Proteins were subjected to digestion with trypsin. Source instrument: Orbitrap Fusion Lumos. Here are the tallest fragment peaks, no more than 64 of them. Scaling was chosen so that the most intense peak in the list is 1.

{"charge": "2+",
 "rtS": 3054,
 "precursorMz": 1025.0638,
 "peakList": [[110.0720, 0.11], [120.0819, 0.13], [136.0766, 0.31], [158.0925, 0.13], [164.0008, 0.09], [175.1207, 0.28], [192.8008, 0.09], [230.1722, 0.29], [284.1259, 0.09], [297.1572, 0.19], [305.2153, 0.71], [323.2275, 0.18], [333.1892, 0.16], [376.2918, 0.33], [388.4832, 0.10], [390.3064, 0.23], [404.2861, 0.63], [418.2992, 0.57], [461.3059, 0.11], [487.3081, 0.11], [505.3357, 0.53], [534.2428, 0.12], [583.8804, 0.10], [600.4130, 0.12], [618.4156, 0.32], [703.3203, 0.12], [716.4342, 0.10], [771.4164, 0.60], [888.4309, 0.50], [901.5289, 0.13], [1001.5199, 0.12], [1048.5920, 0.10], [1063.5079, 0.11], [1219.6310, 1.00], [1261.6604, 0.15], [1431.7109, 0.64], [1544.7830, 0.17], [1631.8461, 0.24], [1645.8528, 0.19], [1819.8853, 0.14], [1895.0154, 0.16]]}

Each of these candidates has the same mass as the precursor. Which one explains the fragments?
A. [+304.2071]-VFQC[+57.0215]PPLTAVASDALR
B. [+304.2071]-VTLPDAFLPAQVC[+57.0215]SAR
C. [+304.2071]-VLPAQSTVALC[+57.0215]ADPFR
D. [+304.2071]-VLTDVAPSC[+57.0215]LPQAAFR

Chosen: B ([+304.2071]-VTLPDAFLPAQVC[+57.0215]SAR).

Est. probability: 99%
Assignments: 1219.63: y11, 305.22: whole tag, 1431.71: y13, 404.29: b1, 505.34: b2, 888.43: y8, 376.29: a1, 618.42: b3, 175.12: y1, 297.16: PAQ internal, 1645.85: y15, 1544.78: y14, 333.19: y3, 158.09: y1-NH3, 120.08: Imm-F, 901.53: b6, 703.32: y6-NH3, 600.41: b3-H2O, 1001.52: y9, 1048.59: b7, 284.13: PDA internal